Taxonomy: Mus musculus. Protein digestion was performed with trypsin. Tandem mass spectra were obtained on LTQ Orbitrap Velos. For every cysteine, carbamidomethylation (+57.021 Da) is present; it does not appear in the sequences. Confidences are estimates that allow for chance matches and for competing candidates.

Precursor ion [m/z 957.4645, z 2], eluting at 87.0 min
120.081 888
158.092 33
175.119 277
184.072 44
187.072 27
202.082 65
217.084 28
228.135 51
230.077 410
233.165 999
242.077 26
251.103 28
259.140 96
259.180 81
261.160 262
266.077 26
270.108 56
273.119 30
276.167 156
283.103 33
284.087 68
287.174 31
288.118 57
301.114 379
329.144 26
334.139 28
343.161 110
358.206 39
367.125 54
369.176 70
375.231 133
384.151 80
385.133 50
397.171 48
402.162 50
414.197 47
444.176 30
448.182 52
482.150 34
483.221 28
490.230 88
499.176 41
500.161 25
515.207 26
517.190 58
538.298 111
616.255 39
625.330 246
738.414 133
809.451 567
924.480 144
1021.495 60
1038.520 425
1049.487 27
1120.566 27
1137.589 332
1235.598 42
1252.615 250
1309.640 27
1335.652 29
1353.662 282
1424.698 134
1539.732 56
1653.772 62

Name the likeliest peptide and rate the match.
{"FINDATDVNDALSYVTR": 0.99}

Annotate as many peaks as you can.
120.08: immonium F, 158.09: y1-NH3, 175.12: y1, 187.07: internal DA, 202.08: internal ND-CO, 228.14: internal IN, 230.08: internal ND, 233.17: a2, 251.10: internal SY, 259.14: y2-NH3, 261.16: b2, 270.11: internal DAT-H2O, 276.17: y2, 288.12: internal DAT, 301.11: internal NDA, 329.14: internal DVN, 343.16: internal IND, 358.21: y3-NH3, 375.23: y3, 402.16: internal NDAT, 414.20: internal INDA, 490.23: b4, 538.30: y4, 625.33: y5, 738.41: y6, 809.45: y7, 924.48: y8, 1021.50: y9-NH3, 1038.52: y9, 1120.57: y10-NH3, 1137.59: y10, 1235.60: y11-NH3, 1252.62: y11, 1335.65: y12-H2O, 1353.66: y12, 1424.70: y13, 1539.73: y14, 1653.77: y15

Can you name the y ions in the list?
y1, y2, y3, y4, y5, y6, y7, y8, y9, y10, y11, y12, y13, y14 and y15.

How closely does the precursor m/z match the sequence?
Error in ppm: -1.2 (calculated m/z 957.4656).